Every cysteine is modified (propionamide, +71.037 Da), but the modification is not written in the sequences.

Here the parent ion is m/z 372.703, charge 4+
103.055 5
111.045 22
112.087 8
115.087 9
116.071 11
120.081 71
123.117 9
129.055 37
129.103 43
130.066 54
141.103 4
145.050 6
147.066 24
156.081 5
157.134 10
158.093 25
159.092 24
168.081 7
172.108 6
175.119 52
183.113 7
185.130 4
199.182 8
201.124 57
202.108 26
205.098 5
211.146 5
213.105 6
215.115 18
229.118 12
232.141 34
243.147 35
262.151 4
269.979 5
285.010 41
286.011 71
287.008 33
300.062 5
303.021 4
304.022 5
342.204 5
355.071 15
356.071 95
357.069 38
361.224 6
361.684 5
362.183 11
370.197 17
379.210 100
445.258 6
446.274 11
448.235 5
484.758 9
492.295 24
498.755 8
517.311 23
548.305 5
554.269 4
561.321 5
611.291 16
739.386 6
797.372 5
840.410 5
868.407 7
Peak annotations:
y1: 175.119
y2: 232.141
y3: 379.210
y4: 492.295
b7: 739.386
b7 2+: 370.197
b9 2+: 498.755
y1-NH3: 158.093
y2-NH3: 215.115
y3-NH3: 362.183
b7-NH3 2+: 361.684
immonium R-NH3: 112.087
immonium F: 120.081
immonium W: 159.092
Matches:
1. KGQGRPDWAIFGR	highly likely, 90%
Mods: none | Elemental formula: C67H102N22O17 | Theoretical neutral mass: 1486.7793 Da | Bond coverage: 5 of 12 | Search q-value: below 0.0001 | Protein's organism: Homo sapiens | Observed mass: 1486.783 Da

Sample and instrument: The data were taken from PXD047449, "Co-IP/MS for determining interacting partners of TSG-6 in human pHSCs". The biological material was derived from Homo sapiens. Recorded for this sample: material: primary hepatic stellate cells; treatment: vehicle (PBS); time: 1 h; extract: anti-His tag co-immunoprecipitation. Digestion enzyme: trypsin. Spectra were acquired by HCD fragmentation; the instrument was Orbitrap Fusion.